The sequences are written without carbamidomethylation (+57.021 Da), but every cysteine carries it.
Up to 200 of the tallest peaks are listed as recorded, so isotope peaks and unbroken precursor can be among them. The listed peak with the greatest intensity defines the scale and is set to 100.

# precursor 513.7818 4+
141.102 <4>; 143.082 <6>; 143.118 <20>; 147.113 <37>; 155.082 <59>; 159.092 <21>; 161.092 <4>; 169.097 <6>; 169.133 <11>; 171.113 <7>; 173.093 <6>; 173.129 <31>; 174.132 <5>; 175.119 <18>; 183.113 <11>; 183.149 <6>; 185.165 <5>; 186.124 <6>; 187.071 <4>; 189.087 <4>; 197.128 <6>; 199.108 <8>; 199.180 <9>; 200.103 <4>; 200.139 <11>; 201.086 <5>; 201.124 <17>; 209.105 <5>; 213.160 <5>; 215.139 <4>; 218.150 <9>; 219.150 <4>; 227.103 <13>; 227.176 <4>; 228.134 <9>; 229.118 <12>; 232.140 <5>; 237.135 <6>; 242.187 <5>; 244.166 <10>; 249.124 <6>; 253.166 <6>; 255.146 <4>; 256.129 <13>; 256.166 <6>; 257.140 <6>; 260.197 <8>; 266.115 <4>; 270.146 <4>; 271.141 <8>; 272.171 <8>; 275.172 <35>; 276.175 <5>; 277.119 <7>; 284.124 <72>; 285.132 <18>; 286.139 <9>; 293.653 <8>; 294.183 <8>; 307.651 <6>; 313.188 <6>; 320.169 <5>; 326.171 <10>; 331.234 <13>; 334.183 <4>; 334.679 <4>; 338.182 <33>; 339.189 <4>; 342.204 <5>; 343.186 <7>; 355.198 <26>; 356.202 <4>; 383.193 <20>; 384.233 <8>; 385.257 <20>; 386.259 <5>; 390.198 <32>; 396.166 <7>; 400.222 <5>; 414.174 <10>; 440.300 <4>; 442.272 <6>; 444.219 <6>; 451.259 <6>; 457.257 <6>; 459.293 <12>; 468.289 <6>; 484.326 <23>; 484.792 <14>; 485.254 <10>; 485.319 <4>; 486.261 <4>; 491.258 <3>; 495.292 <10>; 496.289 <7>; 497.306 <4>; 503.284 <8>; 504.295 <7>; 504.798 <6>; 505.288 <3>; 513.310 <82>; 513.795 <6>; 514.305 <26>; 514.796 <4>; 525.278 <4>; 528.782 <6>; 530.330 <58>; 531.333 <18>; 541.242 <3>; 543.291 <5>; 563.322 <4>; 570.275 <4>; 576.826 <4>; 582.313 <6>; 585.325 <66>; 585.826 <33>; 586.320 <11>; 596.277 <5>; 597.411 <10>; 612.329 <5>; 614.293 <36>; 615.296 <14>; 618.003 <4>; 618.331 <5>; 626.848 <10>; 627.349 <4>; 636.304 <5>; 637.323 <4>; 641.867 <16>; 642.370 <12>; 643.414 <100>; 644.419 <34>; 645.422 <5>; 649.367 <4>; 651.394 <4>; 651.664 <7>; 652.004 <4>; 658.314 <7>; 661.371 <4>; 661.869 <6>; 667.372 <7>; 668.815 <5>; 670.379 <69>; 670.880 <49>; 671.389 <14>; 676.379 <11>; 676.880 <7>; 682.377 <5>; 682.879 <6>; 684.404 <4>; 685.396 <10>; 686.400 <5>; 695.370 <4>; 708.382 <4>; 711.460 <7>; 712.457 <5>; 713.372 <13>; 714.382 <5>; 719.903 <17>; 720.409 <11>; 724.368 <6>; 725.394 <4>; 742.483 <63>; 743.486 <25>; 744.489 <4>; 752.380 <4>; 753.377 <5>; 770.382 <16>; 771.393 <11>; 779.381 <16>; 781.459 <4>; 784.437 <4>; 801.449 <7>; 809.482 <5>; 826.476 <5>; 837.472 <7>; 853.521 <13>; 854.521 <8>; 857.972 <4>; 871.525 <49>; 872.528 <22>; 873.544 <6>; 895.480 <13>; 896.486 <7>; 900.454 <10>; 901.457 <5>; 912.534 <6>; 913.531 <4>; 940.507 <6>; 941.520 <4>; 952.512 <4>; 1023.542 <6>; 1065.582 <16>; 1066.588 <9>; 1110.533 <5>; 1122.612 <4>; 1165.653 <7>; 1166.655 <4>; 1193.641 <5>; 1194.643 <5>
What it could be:
  TVHFEVGILRPNWLDGAK (prob. 99%)
Modifications: none; Precursor error: +1.4 ppm; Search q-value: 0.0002; Neutral mass: 2051.098 Da
Peaks accounted for:
147.113	y1
159.092	imm(W)
173.129	a2
174.132	a2 isotope
183.113	b2-H2O
200.139	y2-H2O
201.124	b2
218.150	y2
275.172	y3
276.175	y3 isotope
286.139	internal-EVG
307.651	b5²⁺
320.169	b3-H2O
338.182	b3
339.189	b3 isotope
390.198	y4
440.300	internal-GILR
457.257	a4
485.254	b4
486.261	b4 isotope
503.284	y5
528.782	y9²⁺
576.826	b10²⁺
585.325	y10²⁺
585.826	y10²⁺ isotope
596.277	b5-H2O
612.329	b16³⁺
614.293	b5
615.296	b5 isotope
618.003	y16³⁺
641.867	y11²⁺
642.370	y11²⁺ isotope
661.371	y12-H2O²⁺
661.869	y12-NH3²⁺
670.379	y12²⁺
670.880	y12²⁺ isotope
682.377	b12²⁺
682.879	b12²⁺ isotope
752.380	b7-H2O
770.382	b7
784.437	y14²⁺
857.972	y15²⁺
900.454	y8
901.457	y8 isotope

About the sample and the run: The sample was taken from Arabidopsis thaliana. Experimental condition: strain: Columbia-0; material: germinating seeds; genotype: wild type; extract: total protein, chloroform/methanol precipitation, tryptic digest. The enzyme used for digestion was trypsin. Spectra were acquired by HCD fragmentation; the instrument was Q Exactive HF.